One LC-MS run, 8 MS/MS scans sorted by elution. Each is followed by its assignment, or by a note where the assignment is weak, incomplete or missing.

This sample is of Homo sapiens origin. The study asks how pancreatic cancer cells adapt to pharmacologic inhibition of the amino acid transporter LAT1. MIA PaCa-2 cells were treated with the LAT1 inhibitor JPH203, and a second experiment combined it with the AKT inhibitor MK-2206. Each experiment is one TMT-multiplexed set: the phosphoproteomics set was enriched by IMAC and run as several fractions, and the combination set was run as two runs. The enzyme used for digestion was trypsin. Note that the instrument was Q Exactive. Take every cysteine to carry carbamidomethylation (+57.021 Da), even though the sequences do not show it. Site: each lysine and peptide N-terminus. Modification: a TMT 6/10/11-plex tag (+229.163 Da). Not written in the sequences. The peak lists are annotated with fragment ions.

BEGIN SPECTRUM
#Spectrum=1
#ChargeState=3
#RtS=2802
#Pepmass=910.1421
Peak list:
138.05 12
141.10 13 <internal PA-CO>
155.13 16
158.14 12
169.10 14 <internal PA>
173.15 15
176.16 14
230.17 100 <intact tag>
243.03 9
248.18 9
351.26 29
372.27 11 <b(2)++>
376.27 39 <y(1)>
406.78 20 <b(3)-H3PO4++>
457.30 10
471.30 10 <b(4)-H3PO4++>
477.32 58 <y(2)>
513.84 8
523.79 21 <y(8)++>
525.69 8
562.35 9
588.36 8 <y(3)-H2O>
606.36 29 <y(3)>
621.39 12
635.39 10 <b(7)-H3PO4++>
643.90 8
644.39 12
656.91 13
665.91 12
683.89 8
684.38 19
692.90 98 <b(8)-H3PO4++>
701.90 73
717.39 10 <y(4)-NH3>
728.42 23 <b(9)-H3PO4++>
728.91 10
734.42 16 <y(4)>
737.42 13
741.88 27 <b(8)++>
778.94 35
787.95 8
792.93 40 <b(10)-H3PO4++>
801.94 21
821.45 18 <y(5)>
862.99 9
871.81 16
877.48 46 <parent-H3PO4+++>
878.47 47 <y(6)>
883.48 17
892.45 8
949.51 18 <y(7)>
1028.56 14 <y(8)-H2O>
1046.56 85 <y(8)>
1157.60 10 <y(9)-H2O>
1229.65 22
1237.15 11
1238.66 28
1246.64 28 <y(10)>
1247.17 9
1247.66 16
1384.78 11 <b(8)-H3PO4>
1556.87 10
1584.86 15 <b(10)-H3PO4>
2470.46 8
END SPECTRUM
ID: KRS[Phospho]ELSQDAEPAGSQETK
ID confidence: firm, 99%
Chemical formula: C103[13C]12H194N28[15N]3O42P | Error: -0.2 ppm

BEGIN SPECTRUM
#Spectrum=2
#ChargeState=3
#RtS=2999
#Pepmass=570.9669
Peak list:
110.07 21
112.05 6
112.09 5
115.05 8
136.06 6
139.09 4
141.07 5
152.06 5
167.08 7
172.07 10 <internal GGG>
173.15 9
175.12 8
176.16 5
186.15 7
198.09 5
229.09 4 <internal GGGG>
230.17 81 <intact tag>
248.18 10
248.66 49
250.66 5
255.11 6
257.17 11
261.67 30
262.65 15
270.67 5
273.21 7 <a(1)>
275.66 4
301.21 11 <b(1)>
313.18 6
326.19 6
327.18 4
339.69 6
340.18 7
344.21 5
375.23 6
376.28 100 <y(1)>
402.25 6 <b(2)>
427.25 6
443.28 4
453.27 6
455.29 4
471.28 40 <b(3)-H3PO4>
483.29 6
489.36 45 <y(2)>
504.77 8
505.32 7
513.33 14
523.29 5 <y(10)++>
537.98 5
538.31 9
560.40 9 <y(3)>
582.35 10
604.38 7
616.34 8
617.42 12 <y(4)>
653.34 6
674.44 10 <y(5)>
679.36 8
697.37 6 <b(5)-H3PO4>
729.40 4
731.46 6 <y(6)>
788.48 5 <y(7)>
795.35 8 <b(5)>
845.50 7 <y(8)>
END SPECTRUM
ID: ATS[Phospho]PEAGGGGGALK
ID confidence: firm, 98%
Chemical formula: C64[13C]8H122N17[15N]2O26P | Error: +2.0 ppm

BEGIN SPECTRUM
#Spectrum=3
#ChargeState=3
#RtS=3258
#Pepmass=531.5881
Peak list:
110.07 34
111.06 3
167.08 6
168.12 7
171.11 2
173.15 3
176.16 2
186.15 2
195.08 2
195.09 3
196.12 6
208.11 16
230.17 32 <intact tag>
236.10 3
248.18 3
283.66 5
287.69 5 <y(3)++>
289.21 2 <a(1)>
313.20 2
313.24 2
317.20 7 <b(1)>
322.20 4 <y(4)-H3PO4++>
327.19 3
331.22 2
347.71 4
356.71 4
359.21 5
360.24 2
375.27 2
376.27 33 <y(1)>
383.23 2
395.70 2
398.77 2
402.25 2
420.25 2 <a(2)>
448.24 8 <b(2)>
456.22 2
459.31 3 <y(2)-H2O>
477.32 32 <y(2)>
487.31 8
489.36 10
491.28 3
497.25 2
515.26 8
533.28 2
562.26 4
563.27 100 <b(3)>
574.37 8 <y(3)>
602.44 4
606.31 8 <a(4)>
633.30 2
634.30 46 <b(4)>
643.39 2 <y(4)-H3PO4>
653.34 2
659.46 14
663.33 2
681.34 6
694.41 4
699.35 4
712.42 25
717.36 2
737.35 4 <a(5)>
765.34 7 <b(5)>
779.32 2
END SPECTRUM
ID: SMDAMSS[Phospho]PTK
ID confidence: good, 95%
Chemical formula: C57[13C]8H112N13[15N]2O24PS2 | Error: +2.0 ppm

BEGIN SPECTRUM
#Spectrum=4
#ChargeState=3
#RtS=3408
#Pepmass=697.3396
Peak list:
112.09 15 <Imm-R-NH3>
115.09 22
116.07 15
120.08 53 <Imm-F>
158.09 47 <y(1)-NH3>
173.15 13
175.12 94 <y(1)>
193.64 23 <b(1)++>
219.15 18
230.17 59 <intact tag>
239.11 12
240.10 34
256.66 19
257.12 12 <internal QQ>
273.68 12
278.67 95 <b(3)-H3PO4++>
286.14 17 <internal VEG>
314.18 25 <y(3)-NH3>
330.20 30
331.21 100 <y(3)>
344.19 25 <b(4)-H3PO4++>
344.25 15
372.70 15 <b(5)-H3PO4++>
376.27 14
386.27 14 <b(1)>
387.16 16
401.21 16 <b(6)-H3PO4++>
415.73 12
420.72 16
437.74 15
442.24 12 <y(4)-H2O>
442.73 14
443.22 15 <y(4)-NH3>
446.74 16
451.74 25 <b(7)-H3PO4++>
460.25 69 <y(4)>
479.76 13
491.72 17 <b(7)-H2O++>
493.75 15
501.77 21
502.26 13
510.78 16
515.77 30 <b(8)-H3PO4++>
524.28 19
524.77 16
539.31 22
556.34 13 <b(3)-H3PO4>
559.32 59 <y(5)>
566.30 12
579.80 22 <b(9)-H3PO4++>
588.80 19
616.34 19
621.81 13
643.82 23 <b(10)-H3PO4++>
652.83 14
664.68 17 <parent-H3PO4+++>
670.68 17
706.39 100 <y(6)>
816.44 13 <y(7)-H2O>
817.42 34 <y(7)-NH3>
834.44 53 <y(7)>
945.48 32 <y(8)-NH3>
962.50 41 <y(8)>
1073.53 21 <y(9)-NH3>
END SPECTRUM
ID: RTS[Phospho]MGGTQQQFVEGVR
ID confidence: good, 85%
Alternatives: RT[Phospho]SMGGTQQQFVEGVR - speculative, 15%
Too few site-determining ions to place the modification firmly.
Chemical formula: C81[13C]4H142N26[15N]O30PS | Error: -0.4 ppm

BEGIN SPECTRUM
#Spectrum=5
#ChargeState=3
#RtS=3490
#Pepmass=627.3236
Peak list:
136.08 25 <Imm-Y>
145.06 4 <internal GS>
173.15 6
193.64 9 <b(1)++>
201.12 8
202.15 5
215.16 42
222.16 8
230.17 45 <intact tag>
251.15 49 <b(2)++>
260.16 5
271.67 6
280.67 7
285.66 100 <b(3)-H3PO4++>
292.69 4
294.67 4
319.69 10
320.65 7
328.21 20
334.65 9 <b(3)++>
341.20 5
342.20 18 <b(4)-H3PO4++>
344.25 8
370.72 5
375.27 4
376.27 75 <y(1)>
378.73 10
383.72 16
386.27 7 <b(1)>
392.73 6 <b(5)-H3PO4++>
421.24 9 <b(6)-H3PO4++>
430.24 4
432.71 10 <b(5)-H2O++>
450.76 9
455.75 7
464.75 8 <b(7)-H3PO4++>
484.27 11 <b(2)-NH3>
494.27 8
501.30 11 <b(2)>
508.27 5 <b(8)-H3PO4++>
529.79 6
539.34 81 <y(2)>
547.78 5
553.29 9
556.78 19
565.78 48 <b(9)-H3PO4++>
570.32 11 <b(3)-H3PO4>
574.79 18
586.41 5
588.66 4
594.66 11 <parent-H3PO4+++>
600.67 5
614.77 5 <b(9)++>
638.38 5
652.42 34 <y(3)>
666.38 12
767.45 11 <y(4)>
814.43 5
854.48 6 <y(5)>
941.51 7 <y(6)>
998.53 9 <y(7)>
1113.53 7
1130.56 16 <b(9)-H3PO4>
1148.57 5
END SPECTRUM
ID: RDS[Phospho]LTGSSDLYK
ID confidence: firm, 99%
Chemical formula: C72[13C]8H133N18[15N]2O29P | Error: -0.2 ppm

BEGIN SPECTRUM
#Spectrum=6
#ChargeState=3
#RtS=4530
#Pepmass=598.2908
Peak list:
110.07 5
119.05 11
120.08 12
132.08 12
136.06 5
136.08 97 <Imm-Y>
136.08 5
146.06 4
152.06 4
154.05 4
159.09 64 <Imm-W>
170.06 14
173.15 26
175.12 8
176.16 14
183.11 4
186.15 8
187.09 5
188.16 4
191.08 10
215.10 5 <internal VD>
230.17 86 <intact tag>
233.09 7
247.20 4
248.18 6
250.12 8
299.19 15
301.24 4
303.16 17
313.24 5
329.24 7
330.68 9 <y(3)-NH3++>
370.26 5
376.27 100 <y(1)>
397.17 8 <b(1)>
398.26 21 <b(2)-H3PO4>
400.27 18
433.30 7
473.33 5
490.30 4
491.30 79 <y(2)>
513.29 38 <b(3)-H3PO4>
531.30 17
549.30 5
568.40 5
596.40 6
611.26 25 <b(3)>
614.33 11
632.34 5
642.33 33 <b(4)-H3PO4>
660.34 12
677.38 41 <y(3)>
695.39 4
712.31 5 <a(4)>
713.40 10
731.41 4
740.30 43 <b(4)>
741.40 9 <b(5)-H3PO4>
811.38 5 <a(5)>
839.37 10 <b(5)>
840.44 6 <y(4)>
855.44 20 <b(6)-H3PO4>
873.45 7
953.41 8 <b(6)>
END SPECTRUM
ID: S[Phospho]VDEVNYWDK
ID confidence: firm, 99%
Chemical formula: C72[13C]8H120N15[15N]2O27P | Error: +1.1 ppm

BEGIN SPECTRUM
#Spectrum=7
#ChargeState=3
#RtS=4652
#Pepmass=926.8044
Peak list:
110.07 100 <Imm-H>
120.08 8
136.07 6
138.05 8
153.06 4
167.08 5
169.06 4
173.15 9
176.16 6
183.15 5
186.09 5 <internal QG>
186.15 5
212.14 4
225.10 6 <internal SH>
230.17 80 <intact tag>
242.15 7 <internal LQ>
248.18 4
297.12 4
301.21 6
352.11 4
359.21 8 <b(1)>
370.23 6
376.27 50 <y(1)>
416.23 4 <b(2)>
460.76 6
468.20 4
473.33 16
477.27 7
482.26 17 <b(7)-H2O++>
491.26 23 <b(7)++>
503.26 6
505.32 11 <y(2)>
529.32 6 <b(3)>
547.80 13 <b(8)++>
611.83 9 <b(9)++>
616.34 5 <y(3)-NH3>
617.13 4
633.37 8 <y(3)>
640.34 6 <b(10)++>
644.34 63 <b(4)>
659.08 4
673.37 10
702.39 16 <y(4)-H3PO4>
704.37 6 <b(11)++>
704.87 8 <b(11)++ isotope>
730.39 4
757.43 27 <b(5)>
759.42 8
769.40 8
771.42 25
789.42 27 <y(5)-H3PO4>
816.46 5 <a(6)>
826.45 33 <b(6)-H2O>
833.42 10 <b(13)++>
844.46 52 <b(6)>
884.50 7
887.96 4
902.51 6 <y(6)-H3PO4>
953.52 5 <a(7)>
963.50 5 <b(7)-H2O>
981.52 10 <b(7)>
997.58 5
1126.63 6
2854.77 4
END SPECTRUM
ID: EGLDISHLQGQEELLSS[Phospho]QEK
ID confidence: good, 90%
Alternatives: EGLDISHLQGQEELLS[Phospho]SQEK - speculative, 10%
Too few site-determining ions to place the modification firmly.
Chemical formula: C110[13C]8H195N28[15N]2O44P | Error: +0.8 ppm

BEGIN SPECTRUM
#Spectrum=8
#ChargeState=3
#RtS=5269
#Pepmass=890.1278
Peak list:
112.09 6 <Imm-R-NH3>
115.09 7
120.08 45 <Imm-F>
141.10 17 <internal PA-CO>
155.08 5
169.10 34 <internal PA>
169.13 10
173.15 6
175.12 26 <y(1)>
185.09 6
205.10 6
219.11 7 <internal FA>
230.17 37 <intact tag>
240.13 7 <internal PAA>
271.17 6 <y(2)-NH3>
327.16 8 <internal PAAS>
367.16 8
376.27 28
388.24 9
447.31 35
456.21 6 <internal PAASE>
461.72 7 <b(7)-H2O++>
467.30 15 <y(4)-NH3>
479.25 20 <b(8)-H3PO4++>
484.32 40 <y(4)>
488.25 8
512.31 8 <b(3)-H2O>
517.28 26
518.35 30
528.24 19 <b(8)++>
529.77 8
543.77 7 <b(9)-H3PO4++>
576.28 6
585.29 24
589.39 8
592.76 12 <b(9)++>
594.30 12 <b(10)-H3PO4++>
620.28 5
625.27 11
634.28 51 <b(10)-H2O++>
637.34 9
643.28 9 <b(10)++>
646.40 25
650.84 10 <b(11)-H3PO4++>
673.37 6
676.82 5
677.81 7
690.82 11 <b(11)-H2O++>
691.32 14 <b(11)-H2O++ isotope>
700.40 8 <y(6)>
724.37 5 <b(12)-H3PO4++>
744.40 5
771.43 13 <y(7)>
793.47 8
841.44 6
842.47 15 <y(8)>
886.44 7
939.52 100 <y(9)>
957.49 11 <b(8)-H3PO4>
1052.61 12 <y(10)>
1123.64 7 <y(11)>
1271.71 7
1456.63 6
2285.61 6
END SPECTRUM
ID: RGSSGS[Phospho]VDETLFALPAASEPVIR
ID confidence: tentative, 40%
Alternatives: RGS[Phospho]SGSVDETLFALPAASEPVIR - speculative, 30%; RGSS[Phospho]GSVDETLFALPAASEPVIR - speculative, 20%
Too few site-determining ions to place the modification firmly.